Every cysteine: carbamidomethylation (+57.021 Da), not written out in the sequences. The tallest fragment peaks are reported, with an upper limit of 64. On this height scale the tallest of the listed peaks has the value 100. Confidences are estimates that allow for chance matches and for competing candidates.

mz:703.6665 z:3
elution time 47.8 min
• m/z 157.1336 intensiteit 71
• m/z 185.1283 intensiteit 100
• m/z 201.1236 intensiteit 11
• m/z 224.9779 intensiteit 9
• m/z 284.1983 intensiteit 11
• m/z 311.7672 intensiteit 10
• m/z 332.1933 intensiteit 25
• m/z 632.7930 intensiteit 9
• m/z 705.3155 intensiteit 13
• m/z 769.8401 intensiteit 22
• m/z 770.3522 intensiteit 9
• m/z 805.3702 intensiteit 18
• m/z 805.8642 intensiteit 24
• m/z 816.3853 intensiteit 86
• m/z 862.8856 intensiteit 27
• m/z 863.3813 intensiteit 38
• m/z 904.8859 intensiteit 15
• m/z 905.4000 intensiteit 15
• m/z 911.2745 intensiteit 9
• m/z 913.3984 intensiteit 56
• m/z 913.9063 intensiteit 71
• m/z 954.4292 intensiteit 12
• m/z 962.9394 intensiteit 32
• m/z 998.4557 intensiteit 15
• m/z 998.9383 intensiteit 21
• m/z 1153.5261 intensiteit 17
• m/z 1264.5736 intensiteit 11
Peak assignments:
ion	m/z
a2	157.1336
b2	185.1283
VT internal	201.1236
b3	284.1983
y3	332.1933
y12-NH3^2+	632.7930
y13^2+	705.3155
y14^2+	769.8401
y15^2+	805.3702
y8	816.3853
y16^2+	862.8856
y16^2+ 13C	863.3813
y17-NH3^2+	904.8859
y17^2+	913.3984
y17^2+ 13C	913.9063
y18-NH3^2+	954.4292
y18^2+	962.9394
y19^2+	998.4557
y11	1153.5261
y12-NH3	1264.5736
Peptide candidates:
- IAVTDAEQQAEHPGNTDGQK [secure]
Calculated monoisotopic mass: 2107.9770 Da | Mass error: +0.3 ppm | Explained intensity: 87% | Source protein: E1 ubiquitin-activating enzyme (BV898_03325, A0A1W0X683) | Protein positions: 929-948 | Protein's organism: Hypsibius exemplaris | Observed mass: 2107.978 Da | Stretches of unproven order: A10-H12, P13-D17, G18-K20

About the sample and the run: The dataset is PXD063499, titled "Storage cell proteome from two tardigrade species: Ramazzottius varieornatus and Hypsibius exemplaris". Organisms in this study: Ramazzottius varieornatus and Hypsibius exemplaris. Experimental condition: material: storage cells; treatment: starved 48 h. Proteins were subjected to digestion with trypsin. The instrument in this experiment was Orbitrap Exploris 480; ions were fragmented by HCD.